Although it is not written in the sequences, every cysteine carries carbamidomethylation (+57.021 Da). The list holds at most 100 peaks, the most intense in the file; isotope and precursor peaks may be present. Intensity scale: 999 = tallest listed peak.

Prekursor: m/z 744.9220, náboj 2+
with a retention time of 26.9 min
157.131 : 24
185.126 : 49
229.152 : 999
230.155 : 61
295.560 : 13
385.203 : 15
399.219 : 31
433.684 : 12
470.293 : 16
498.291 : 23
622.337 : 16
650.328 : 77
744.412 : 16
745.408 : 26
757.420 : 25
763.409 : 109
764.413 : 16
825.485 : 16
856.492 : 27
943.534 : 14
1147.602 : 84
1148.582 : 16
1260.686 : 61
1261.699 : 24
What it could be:
#1 AIVDVKMVSGFIPL - firm, 99%
Elemental formula: C70H117N15O18S
Monoisotopic mass: 1487.8422 Da
Matched intensity: 81%
Bond coverage: 7 of 13
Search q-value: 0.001
Protein match: Alpha-2-macroglobulin (A2M, Q7SIH1)
Taxon: Bos taurus
Cleavage: one end was not made by the enzyme
Order not fixed by the main ion series: A1-I2, V3-D4, K6-M7, S9-F11, P13-L14
Assignments:
  157.13 a2
  185.13 b2
  229.15 y2
  230.16 y2 iso1
  399.22 b4
  470.29 a5
  498.29 b5
  622.34 b12-NH3++
  757.42 b7
  856.49 b8
  1147.60 b11
  1260.69 b12
  1261.70 b12 iso1

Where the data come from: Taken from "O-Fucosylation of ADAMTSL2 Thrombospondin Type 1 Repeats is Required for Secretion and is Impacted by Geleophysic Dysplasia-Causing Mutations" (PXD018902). Material from Mus musculus was analysed. Experimental condition: strain: HEK293T (expression host); material: purified recombinant ADAMTSL2-Myc-6xHis protein. Cleavage enzyme: chymotrypsin. Precursors were fragmented using HCD; instrument: Q Exactive.